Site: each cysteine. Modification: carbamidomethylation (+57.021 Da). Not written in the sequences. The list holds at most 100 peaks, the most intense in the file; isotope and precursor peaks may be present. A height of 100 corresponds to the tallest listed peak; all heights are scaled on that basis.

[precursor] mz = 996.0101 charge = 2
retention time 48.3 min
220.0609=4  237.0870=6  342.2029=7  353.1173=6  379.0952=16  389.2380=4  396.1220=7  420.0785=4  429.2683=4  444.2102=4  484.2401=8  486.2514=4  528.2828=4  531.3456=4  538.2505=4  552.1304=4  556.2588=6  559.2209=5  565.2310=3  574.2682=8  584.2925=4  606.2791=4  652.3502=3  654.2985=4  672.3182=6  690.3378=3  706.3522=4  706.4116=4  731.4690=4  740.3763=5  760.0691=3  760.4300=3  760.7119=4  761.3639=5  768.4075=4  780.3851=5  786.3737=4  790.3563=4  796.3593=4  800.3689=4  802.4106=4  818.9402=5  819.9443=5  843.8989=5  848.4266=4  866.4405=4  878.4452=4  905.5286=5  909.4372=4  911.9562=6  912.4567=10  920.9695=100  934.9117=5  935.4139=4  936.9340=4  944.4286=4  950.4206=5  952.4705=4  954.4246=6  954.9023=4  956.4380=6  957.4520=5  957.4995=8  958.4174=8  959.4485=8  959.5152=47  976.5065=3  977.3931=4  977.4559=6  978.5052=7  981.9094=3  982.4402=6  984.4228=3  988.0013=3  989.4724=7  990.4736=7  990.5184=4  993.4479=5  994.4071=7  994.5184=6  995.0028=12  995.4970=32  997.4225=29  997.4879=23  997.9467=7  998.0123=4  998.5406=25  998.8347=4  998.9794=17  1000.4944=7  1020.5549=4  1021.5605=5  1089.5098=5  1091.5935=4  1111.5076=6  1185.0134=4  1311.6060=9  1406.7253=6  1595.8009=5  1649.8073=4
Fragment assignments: 342.2029 [b3] | 531.3456 [y5] | 654.2985 [b6-H2O] | 672.3182 [b6] | 731.4690 [y7] | 866.4405 [y17-NH3++] | 905.5286 [y9] | 954.4246 [b9-NH3] | 1020.5549 [y10] | 1091.5935 [y11] | 1406.7253 [y14] | 1649.8073 [y16]
Call: ELVENSLDADSSSISVVVK, 0.90
Elemental formula: C84H143N21O34 | Mass error: -2.5 ppm | Bond coverage: 8 of 18 | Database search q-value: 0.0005 | Stretches of unproven order: E1-V3, E4-N5, L7-D8, S13-I14, S15-K19

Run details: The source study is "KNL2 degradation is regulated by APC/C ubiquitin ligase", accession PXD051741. Derived from Arabidopsis thaliana. Recorded for this sample: extract: IgG bead affinity purification, in-gel tryptic digest. The digestion used trypsin. The instrument was maXis.